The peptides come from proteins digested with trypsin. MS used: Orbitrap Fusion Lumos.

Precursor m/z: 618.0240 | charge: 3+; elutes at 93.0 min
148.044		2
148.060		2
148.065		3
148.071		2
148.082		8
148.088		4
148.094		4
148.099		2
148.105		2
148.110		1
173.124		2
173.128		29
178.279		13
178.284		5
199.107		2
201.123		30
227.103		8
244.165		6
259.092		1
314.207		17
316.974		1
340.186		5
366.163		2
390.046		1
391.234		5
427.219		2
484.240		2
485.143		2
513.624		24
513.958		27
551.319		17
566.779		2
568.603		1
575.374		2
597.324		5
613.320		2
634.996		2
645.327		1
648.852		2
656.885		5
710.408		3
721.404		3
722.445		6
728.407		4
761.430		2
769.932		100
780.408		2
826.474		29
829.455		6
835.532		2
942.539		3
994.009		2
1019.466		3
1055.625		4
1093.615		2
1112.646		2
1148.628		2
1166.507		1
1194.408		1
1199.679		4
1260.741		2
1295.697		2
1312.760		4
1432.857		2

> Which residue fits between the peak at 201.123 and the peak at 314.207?
The interval measures 113.084 and matches leucine or isoleucine (L/I), residue mass 113.084.

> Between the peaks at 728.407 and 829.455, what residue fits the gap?
The gap is 101.048, which matches threonine (T), residue mass 101.048.

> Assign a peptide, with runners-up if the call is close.
SLLPELSGLITSLHFPK, almost certain, 99%

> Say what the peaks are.
244.165 = y2, 391.234 = y3, 728.407 = y6, 829.455 = y7, 942.539 = y8, 1055.625 = y9, 1112.646 = y10, 1199.679 = y11, 1312.760 = y12, 656.885 = y12^2, 721.404 = y13^2, 769.932 = y14^2, 513.624 = y14^3, 826.474 = y15^2, 551.319 = y15^3, 201.123 = b2, 314.207 = b3, 173.128 = a2, 199.107 = internal-PE-CO, 227.103 = internal-PE, 340.186 = internal-LPE, 427.219 = internal-PELS, 484.240 = internal-PELSG, 597.324 = internal-PELSGL, 513.958 = y14^3 M+1